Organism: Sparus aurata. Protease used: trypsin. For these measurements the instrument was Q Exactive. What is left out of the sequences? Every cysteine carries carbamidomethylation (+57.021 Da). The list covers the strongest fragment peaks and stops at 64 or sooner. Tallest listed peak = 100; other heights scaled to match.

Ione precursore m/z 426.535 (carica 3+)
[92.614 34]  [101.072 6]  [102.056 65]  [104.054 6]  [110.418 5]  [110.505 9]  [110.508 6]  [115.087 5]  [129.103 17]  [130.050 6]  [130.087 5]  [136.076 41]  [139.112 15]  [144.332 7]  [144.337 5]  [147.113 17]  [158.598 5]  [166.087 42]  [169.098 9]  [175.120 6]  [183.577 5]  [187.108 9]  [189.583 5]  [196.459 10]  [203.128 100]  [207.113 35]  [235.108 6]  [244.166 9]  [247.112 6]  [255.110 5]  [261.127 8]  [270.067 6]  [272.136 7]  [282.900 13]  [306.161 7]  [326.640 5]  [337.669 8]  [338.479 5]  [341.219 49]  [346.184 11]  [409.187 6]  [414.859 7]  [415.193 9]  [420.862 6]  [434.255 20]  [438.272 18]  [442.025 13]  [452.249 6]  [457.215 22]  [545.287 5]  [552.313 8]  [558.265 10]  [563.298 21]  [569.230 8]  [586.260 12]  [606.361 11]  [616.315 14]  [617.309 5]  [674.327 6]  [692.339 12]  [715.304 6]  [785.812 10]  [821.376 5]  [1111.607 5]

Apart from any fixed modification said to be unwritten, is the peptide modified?
No, there is none to report.

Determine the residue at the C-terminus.
Lysine (K)

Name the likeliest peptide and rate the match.
- DRGQEEEMRK, 0.99

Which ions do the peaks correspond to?
  147.11 y1 +K
  434.26 y3 +MR
  563.30 y4 +E
  692.34 y5 +E
  821.38 y6 +E
  272.14 b2 +DR
  457.22 b4 +GQ
  586.26 b5 +E
  715.30 b6 +E
  129.10 y1-H2O
  130.09 y1-NH3
  545.29 y4-H2O
  674.33 y5-H2O
  337.67 y5-H2O^2
  255.11 b2-NH3
  569.23 b5-NH3
  558.27 a5
  420.86 precursor-NH3^3
  101.07 immonium Q
  102.06 immonium E
  104.05 immonium M

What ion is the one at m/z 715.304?
The peak at m/z 715.304 is b6: the first 6 residues (DRGQEE), charge 1+.

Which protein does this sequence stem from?
Periplakin (PPL, A0A671V0I1), residues 1004 to 1013.

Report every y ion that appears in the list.
y1, y3, y4, y5 and y6.

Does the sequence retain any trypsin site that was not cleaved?
n = 2; after R2 and R9.